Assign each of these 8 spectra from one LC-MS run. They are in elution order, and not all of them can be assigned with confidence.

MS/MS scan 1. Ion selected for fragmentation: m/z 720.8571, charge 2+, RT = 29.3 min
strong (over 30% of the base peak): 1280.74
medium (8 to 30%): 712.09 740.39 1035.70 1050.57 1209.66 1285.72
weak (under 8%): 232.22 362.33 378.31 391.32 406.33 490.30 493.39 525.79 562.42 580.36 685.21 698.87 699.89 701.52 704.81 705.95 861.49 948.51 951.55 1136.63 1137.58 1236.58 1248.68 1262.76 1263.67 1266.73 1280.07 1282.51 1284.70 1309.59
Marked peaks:
391.32  y3 +SER
490.30  y4 +V
701.52  y6 +PN
861.49  y7 +C[+57.0215]
948.51  y8 +S
1035.70  y9 +S
406.33  b1 +[+304.2071]-T
493.39  b2 +S
580.36  b3 +S
740.39  b4 +C[+57.0215]
951.55  b6 +PN
1050.57  b7 +V
1266.73  b9 +SE
562.42  b3-H2O
1248.68  b9-H2O
378.31  a1
712.09  prec-H2O^2
Call: [+304.2071]-TSSC[+57.0215]PNVSER
Confidence: confident
PTMs: a TMTpro tag on the N-terminus and carbamidomethylation on C4
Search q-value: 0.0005
Taxon: Mus musculus
Residues whose order the peaks leave open: P5-N6, S8-E9

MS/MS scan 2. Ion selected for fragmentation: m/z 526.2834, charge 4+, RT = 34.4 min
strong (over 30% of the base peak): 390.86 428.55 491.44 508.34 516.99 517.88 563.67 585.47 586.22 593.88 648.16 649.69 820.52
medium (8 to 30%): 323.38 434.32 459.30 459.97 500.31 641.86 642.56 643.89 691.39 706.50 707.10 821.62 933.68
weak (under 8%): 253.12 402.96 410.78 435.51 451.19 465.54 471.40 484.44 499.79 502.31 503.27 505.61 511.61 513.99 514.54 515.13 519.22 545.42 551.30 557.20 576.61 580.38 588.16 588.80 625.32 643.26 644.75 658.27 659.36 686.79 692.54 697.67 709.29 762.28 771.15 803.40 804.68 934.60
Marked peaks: -
Call: unidentified

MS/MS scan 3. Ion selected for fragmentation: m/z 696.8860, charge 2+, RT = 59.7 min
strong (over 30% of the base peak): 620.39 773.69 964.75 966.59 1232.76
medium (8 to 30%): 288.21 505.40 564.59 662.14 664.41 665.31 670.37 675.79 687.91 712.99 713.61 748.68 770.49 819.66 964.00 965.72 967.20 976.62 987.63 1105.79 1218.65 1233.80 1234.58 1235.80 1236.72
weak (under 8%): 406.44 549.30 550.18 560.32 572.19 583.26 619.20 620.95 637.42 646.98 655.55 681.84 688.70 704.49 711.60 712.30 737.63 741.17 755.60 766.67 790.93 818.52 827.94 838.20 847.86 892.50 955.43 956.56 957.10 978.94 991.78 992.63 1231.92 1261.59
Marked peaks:
288.21  y2 +LR
773.69  y6
987.63  y8 +VD
406.44  b1 +[+304.2071]-T
505.40  b2 +V
620.39  b3 +D
748.68  b4 +Q
976.62  b6 +VE
1105.79  b7 +E
1218.65  b8 +L
755.60  y6-H2O
819.66  a5
687.91  prec-H2O^2
Call: [+304.2071]-TVDQVEELR
Confidence: confident
PTMs: a TMTpro tag on the N-terminus
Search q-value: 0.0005
Taxon: Mus musculus
Residues whose order the peaks leave open: V5-E6

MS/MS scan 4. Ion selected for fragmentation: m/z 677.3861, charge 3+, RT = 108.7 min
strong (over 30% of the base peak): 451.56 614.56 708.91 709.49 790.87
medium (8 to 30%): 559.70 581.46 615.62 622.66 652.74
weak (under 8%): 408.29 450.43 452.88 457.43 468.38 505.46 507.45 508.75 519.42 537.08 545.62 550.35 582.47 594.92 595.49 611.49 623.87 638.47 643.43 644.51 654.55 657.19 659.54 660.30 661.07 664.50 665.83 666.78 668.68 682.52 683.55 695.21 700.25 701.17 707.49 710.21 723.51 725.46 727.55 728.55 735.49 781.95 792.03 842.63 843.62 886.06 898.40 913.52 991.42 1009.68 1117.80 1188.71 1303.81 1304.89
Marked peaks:
451.56  y1 +K[+304.2071]
614.56  y2 +Y
727.55  y3 +L
842.63  y4 +D
468.38  b1 +[+304.2071]-Y
581.46  b2 +I
682.52  b3 +T
559.70  b7^2
594.92  b8^2 +A
1303.81  b9 +D
652.74  b9^2
708.91  b10^2 +L
790.87  b11^2 +Y
1009.68  y6-NH3
664.50  b3-H2O
643.43  b9-H2O^2
654.55  a3
582.47  b2 13C
615.62  y2 13C
728.55  y3 13C
843.62  y4 13C
1304.89  b9 13C
Call: [+304.2071]-YITPD[-18.0106]QLADLYK[+304.2071]
Confidence: possible
Lower-ranked matches: [+304.2071]-YIT[-18.0106]PDQLADLYK[+304.2071] (unlikely)
Taxon: Mus musculus

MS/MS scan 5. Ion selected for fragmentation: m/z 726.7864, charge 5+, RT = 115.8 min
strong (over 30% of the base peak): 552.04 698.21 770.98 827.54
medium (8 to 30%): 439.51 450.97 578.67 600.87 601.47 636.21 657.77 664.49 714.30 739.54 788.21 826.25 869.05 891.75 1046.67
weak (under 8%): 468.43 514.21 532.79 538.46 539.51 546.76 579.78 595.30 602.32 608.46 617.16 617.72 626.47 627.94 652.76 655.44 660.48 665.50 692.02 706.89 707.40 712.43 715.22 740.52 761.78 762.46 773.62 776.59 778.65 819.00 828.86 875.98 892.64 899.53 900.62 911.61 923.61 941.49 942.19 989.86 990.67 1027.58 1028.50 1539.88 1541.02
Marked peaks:
600.87  y8^2
657.77  y9^2 +L
714.30  y10^2 +I
778.65  y11^2 +E
891.75  y13^2 +EP
698.21  y16^3 +PIV
826.25  y20^3
468.43  b1 +[+304.2071]-Y
539.51  b2 +A
626.47  b3 +S
739.54  b4 +I
899.53  b5 +C[+57.0215]
1027.58  b6 +Q
578.67  b7^2 +Q
636.21  b8^2 +N[+0.9840]
664.49  b9^2 +G
1539.88  b11 +IV
608.46  b3-H2O
740.52  b4 13C
900.62  b5 13C
1028.50  b6 13C
Call: [+304.2071]-YASIC[+57.0215]QQN[+0.9840]GIVPIVEPEILPDGDHDLK[+304.2071]
Confidence: likely

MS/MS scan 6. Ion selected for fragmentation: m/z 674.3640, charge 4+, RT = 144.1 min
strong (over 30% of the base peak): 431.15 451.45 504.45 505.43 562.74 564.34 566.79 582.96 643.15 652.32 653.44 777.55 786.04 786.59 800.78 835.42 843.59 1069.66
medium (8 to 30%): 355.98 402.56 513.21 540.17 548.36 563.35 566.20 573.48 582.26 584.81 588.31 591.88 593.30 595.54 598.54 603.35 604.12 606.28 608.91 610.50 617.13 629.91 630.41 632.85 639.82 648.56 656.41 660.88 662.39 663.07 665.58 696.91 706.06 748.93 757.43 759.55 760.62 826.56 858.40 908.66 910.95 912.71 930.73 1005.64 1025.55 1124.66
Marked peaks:
451.45  y1 +K[+304.2071]
653.44  y3 +SD
706.06  y10^2
786.04  y11^2 +C[+57.0215]
835.42  y12^2 +V
630.41  b3 +[+304.2071]-PLD
777.55  b4 +F
1124.66  b7 +TFV
912.71  b13^2
759.55  b4-H2O
Call: [+304.2071]-PLDFTFVC[+57.0215]PTEIVAFSDK[+304.2071]
Confidence: confident
PTMs: a TMTpro tag on the N-terminus, carbamidomethylation on C8 and a TMTpro tag on K18
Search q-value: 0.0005
Residues whose order the peaks leave open: P1-D3, T5-F6, P9-V13, A14-F15, S16-D17

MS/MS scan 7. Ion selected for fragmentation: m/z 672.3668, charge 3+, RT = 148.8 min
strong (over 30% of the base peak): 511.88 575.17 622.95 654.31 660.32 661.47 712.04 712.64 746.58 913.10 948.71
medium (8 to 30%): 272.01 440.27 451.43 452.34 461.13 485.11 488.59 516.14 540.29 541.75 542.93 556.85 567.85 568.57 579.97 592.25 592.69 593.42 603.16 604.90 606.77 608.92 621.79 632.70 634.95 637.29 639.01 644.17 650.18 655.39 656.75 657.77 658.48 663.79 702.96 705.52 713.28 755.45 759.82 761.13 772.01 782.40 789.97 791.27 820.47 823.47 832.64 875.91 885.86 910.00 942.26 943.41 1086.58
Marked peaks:
593.42  y6
705.52  b4
511.88  b7^2 +GFL
540.29  b8^2 +G
604.90  b9^2 +E
661.47  b10^2 +L
712.04  b11^2 +T
755.45  b12^2 +S
913.10  b15^2 +SEV
948.71  b16^2 +A
746.58  b12-H2O^2
Call: [+304.2071]-LTVSGFLGELTSSEVAT
Confidence: possible

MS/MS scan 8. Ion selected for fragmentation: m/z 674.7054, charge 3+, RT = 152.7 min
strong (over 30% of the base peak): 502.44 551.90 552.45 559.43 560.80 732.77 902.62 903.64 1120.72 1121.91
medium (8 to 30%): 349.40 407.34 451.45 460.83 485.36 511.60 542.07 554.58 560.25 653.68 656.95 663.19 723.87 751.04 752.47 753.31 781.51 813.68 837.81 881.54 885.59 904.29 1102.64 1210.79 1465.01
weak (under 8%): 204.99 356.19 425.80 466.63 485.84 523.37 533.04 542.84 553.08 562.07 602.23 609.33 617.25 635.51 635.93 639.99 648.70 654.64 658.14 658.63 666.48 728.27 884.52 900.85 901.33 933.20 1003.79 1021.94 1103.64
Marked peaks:
349.40  y3 +SGW
559.43  y5 +PI
1102.64  y10
752.47  b4
460.83  b6^2 +PA
511.60  b7^2 +T
1120.72  b8 +V
560.80  b8^2
609.33  b9^2 +P
732.77  b11^2 +FV
837.81  b13^2 +PI
884.52  y8-H2O
551.90  b8-H2O^2
902.62  y8 or b6-H2O
560.25  y5 13C
1121.91  b8 13C
Call: [+304.2071]-IGYNPATVPFVPISGW
Confidence: confident
PTMs: a TMTpro tag on the N-terminus
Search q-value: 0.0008
Taxon: Mus musculus
Residues whose order the peaks leave open: I1-N4, P5-A6, F10-V11, P12-I13, S14-W16

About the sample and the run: Biological source: Mus musculus. Proteins were subjected to digestion with trypsin. The instrument was Orbitrap Eclipse, and the fragmentation method was CID. Low-resolution MS/MS; allow 0.5 m/z on fragment masses.